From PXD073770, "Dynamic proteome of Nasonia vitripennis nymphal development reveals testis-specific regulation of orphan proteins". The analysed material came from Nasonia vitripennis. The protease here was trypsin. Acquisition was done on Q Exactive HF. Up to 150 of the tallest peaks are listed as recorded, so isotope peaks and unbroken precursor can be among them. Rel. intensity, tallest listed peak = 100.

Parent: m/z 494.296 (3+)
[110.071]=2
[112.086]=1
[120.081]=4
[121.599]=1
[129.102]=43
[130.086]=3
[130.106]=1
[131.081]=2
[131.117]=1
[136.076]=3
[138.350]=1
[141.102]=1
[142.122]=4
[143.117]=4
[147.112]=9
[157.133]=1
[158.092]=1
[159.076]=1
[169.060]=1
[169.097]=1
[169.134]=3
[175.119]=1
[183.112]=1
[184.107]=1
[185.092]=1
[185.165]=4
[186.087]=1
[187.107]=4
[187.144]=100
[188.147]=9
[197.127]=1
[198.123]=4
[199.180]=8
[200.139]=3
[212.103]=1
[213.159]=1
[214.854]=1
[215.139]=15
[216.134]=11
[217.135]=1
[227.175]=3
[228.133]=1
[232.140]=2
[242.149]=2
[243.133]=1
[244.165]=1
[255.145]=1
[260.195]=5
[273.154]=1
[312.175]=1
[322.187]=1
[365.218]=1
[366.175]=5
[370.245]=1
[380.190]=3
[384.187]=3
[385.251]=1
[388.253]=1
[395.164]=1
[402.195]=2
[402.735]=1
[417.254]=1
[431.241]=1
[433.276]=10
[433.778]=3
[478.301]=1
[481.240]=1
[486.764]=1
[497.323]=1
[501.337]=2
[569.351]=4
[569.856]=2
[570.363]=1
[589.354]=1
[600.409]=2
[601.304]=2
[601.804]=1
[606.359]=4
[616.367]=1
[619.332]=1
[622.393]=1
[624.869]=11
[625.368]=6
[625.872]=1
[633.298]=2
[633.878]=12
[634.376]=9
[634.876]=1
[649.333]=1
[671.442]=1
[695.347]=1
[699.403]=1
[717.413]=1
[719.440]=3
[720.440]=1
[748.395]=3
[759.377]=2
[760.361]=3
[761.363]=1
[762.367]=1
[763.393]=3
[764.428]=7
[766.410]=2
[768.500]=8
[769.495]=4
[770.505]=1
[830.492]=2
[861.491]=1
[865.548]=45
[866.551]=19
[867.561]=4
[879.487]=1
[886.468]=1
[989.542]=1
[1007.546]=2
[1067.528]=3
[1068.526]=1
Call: TIEGSKPPAVLQIK (prob. 99%)
Chemical formula: C67H117N17O20 | Organism: Nasonia vitripennis | Observed mass: 1479.866 Da | Stretches of unproven order: T1-I2, G4-S5
What each peak is:
  129.102 y1-H2O
  130.086 y1-NH3
  130.106 y1-H2O 13C
  141.102 internal PA-CO
  147.112 y1
  169.097 internal PA
  185.165 internal VL-CO
  187.144 a2
  188.147 a2 13C
  197.127 b2-H2O
  198.123 internal SK-H2O
  213.159 internal VL
  215.139 b2
  216.134 internal SK
  217.135 internal SK 13C
  242.149 internal LQ
  243.133 internal IE
  255.145 internal GSK-H2O
  260.195 y2
  273.154 internal GSK
  365.218 internal PPAV
  370.245 y3-H2O
  388.253 y3
  402.195 internal EGSK
  433.276 y8(2+)
  433.778 y8(2+) 13C
  478.301 internal PPAVL
  497.323 y9(2+)
  501.337 y4
  569.351 y11(2+)
  569.856 y11(2+) 13C
  570.363 y11(2+) 13C2
  600.409 y5
  606.359 internal PPAVLQ
  622.393 internal PAVLQI
  624.869 y12-H2O(2+)
  625.368 y12-H2O(2+) 13C
  625.872 y12-H2O(2+) 13C2
  633.878 y12(2+)
  634.376 y12(2+) 13C
  634.876 y12(2+) 13C2
  671.442 y6
  768.500 y7
  865.548 y8
  866.551 y8 13C
  867.561 y8 13C2